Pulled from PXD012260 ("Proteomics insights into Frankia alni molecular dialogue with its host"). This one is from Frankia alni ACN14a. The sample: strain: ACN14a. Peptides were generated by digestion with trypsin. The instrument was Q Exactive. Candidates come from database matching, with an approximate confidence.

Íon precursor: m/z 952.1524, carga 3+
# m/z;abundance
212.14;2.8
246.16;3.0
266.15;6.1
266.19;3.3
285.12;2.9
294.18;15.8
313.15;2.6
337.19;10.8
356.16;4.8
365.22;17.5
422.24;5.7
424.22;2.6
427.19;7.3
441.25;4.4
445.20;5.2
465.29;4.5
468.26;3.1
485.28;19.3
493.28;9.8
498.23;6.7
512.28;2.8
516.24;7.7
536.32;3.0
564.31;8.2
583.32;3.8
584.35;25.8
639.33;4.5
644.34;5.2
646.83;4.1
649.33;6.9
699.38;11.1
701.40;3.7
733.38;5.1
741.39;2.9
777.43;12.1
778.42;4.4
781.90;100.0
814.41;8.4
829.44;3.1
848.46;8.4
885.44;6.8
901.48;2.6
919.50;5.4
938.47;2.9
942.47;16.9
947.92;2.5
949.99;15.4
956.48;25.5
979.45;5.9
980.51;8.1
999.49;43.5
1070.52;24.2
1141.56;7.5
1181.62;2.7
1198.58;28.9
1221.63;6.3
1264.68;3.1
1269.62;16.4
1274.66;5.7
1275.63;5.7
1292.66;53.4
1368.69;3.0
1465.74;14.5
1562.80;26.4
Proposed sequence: SGASAAAKPSQPPAAPPVAGAAGGADDVPAAAR
Estimated confidence: high
Modifications: none; Monoisotopic mass: 2853.4369 Da; Precursor mass error: -0.5 ppm; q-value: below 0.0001; Taxon: Frankia alni; Observed mass: 2853.435 Da
Fragment ions: 246.16: y(2), 266.15: int(PPA), 285.12: b(4)-H2O, 294.18: int(PPV), 313.15: int(PSQ), 337.19: int(PPAA), 356.16: b(5)-H2O, 365.22: int(APPV), 422.24: int(PPVAG), 427.19: b(6)-H2O, 441.25: int(KPSQ), 445.20: b(6), 468.26: y(5)-NH3, 485.28: y(5), 493.28: int(PPVAGA), 498.23: b(7)-H2O, 516.24: b(7), 584.35: y(6), 644.34: b(8), 646.83: b(15)^2+, 699.38: y(7), 733.38: y(17)^2+, 741.39: b(9), 781.90: y(18)^2+, 814.41: y(8), 885.44: y(9), 938.47: b(11)-H2O, 942.47: y(10), 949.99: y(22)^2+, 956.48: b(11), 999.49: y(11), 1070.52: y(12), 1141.56: y(13), 1198.58: y(14), 1221.63: b(14), 1269.62: y(15), 1274.66: b(15)-H2O, 1275.63: b(15)-NH3, 1292.66: b(15), 1368.69: y(16), 1465.74: y(17), 1562.80: y(18)